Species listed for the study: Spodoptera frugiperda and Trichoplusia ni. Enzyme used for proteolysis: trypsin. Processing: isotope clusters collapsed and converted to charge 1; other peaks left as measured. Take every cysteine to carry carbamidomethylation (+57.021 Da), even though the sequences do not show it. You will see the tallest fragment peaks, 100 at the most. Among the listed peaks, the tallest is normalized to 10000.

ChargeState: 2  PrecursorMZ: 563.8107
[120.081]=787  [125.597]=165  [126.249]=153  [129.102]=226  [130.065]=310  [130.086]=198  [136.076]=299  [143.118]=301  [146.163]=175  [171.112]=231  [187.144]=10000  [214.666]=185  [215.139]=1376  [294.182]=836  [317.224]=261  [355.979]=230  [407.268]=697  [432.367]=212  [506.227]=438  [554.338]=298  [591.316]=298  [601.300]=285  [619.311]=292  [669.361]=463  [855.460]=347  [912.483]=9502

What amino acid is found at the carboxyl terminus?
That is lysine (K).

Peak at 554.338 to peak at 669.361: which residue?
The difference is 115.023, which corresponds to aspartate (D), residue mass 115.027.

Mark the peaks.
* 120.081 = imm F
* 129.102 = y1-H2O
* 130.086 = y1-NH3
* 143.118 = int. IG-CO
* 171.112 = int. IG
* 187.144 = a2
* 215.139 = b2
* 294.182 = y2
* 407.268 = y3
* 554.338 = y4
* 669.361 = y5
* 855.460 = y7
* 912.483 = y8

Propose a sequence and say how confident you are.
TIGSVDFLFK
Est. probability: 0.99

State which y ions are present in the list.
y2, y3, y4, y5, y7 and y8.